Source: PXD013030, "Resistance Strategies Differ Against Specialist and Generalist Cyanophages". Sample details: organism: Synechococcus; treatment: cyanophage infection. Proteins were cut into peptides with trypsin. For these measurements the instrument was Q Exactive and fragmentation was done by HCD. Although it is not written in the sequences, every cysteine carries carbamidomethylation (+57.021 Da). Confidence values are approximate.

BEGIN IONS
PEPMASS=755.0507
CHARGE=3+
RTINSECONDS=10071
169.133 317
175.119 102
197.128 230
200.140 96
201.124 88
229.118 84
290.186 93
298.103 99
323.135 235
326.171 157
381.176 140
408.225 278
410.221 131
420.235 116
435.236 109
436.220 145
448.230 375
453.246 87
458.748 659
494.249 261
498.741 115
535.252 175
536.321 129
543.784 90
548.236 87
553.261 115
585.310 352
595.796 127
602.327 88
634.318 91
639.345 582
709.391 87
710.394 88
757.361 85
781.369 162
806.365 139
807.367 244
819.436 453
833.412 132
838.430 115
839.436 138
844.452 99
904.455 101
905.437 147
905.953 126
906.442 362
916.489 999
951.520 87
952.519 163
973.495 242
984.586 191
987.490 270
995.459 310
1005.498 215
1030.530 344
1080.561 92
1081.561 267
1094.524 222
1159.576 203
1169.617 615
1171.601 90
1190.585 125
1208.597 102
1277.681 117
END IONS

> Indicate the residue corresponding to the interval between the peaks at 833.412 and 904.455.
The separation is 71.043, consistent with alanine (A) at residue mass 71.037.

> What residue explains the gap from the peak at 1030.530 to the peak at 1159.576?
The separation is 129.046, consistent with glutamate (E) at residue mass 129.043.

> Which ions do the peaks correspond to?
y(1)+ +R at 175.119, y(4)+ +LFT at 536.321, y(7)+ +PAD at 819.436, y(7)++ at 410.221, y(8)+ +P at 916.489, y(8)++ at 458.748, y(9)+ +N at 1030.530, y(10)+ +E at 1159.576, y(17)++ at 905.953, b(4)+ at 453.246, b(8)+ at 833.412, b(9)+ +A at 904.455, b(10)+ +T at 1005.498, y(5)-NH3+ at 634.318, b(3)-NH3+ at 323.135, b(4)-H2O+ at 435.236, b(4)-NH3+ at 436.220, b(10)-H2O+ at 987.490, internal-PPAD at 381.176, internal-PPADAT at 553.261

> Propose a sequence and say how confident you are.
QPNIPPADATVENPPADLFTR
Probability: 99%
Other contenders: n/a
Probably mixed in: ETPVELEFSQISK (2+, m/z 753.89): y(6)+ at 709.391, y(7)+ at 838.430, y(8)+ at 951.520, y(9)+ at 1080.561